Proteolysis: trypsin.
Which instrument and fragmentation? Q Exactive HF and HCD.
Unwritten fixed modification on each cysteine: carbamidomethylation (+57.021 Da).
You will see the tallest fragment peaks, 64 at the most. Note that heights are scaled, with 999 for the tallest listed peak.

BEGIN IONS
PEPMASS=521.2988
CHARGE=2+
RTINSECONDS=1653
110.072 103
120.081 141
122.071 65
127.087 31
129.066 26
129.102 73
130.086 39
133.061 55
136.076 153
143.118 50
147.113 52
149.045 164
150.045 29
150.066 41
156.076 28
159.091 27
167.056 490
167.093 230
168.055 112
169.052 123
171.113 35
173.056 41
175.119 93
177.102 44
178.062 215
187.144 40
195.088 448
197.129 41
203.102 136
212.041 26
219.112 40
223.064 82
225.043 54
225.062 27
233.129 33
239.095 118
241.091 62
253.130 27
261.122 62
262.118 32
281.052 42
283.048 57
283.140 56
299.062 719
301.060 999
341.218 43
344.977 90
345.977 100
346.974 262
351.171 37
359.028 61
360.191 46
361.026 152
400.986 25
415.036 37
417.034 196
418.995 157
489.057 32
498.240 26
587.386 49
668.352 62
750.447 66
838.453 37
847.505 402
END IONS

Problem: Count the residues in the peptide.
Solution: Length: 9 residues.

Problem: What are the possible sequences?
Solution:
* GHPYVVTLR (prob. 95%)

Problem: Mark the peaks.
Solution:
immonium H	110.072
immonium Y	136.076
a2	167.093
y1	175.119
b2	195.088
internal PYV	360.191
y5	587.386
y6	750.447
y7	847.505

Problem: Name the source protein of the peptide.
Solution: Calcium-dependent protein kinase (CrCDPK1, A8IHF4), residues 84 to 92.

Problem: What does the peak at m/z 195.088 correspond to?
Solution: For m/z 195.088, the assignment is b2: the first 2 residues (GH), charge 1+.